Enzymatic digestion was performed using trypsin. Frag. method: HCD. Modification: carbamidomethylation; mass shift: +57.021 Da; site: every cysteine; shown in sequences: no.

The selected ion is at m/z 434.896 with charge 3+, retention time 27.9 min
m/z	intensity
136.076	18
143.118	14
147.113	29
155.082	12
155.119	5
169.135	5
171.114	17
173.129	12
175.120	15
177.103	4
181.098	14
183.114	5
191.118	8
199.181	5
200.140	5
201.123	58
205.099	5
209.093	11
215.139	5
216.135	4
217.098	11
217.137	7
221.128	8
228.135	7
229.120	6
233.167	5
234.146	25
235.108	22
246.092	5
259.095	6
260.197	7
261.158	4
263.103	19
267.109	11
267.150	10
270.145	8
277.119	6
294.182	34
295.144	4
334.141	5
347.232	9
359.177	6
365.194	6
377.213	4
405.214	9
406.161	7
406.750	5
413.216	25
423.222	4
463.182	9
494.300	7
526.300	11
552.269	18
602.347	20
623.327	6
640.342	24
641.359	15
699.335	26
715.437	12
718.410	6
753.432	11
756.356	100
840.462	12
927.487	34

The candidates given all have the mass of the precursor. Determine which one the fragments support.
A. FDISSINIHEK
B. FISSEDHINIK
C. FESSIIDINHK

It is A, FDISSINIHEK. Series b and y, matched ions: 9 for A, 3 for B and 2 for C.

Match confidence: very strong
Identified fragments:
147.113 → y1
235.108 → a2
263.103 → b2
365.194 → int. NIH
377.213 → y6(2+)
413.216 → y3
526.300 → y4
640.342 → y5
753.432 → y6
840.462 → y7
927.487 → y8